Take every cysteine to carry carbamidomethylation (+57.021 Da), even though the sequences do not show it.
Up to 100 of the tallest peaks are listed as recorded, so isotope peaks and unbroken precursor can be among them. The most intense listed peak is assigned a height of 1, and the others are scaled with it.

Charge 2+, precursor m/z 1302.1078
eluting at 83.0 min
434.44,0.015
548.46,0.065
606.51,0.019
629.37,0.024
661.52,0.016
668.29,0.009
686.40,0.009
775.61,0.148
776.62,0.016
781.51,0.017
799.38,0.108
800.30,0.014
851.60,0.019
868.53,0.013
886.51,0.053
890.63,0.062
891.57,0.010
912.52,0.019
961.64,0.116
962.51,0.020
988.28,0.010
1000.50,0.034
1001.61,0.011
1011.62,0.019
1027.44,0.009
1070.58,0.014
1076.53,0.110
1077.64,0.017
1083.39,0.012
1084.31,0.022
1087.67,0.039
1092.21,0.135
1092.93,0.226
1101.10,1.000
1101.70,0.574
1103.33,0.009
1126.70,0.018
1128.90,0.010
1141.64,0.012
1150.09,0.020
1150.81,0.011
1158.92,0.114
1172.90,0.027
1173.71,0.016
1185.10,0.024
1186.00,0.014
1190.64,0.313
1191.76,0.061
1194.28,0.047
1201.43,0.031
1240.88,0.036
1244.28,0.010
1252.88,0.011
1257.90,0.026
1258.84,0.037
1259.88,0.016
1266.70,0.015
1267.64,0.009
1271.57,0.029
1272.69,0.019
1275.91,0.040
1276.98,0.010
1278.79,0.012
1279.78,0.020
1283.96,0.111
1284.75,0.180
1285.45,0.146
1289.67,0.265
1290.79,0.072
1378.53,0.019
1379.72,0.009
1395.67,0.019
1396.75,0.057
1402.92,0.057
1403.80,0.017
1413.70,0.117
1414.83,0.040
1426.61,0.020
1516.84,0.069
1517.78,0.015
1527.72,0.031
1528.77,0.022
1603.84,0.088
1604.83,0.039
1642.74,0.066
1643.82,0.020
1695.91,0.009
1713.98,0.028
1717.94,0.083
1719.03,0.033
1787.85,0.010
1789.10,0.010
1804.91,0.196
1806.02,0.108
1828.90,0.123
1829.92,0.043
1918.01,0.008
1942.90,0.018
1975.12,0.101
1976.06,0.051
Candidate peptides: {"SEADPEGLSNSNIVNDADNINSISK": "99%"}
Theoretical neutral mass: 2602.1994 Da
Precursor mass error: +0.6 ppm
Matched intensity: 70%
Cleavages seen: 18 of 24
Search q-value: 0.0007
Protein match: Inositol hexakisphosphate and diphosphoinositol-pentakisphosphate kinase (VIP1, Q06685)
Residues: 118-142
Taxon: Saccharomyces cerevisiae
Peak annotations: 548.46 -> y5; 775.61 -> y7; 890.63 -> y8; 961.64 -> y9; 1076.53 -> y10; 1190.64 -> y11; 1289.67 -> y12; 1402.92 -> y13; 1516.84 -> y14; 1603.84 -> y15; 1717.94 -> y16; 1804.91 -> y17; 1975.12 -> y19; 1101.10 -> y21^2; 1158.92 -> y22^2; 1194.28 -> y23^2; 1258.84 -> y24^2; 629.37 -> b6; 799.38 -> b8; 886.51 -> b9; 1000.50 -> b10; 1087.67 -> b11; 1201.43 -> b12; 1413.70 -> b14; 1527.72 -> b15; 1642.74 -> b16; 1713.98 -> b17; 1828.90 -> b18; 1942.90 -> b19; 1271.57 -> y12-18; 1092.21 -> y21-18^2; 1185.10 -> y23-18^2; 1396.75 -> b14-17; 776.62 -> y7 isotope; 800.30 -> b8 isotope; 891.57 -> y8 isotope; 962.51 -> y9 isotope; 1001.61 -> b10 isotope; 1077.64 -> y10 isotope; 1191.76 -> y11 isotope; 1290.79 -> y12 isotope; 1403.80 -> y13 isotope; 1414.83 -> b14 isotope; 1517.78 -> y14 isotope; 1528.77 -> b15 isotope; 1604.83 -> y15 isotope; 1643.82 -> b16 isotope; 1719.03 -> y16 isotope; 1806.02 -> y17 isotope; 1829.92 -> b18 isotope; 1976.06 -> y19 isotope

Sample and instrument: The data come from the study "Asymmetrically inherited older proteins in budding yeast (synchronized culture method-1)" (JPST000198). This sample is of Saccharomyces cerevisiae origin. Sample details: material: mother cells; treatment: alpha-factor synchronization; time: one cell cycle after G1 release; fraction: fraction 1. Protein digestion was performed with trypsin. The mass spectrometer used for acquisition was LTQ Orbitrap. The fragment scans are low resolution (about ±0.5 m/z).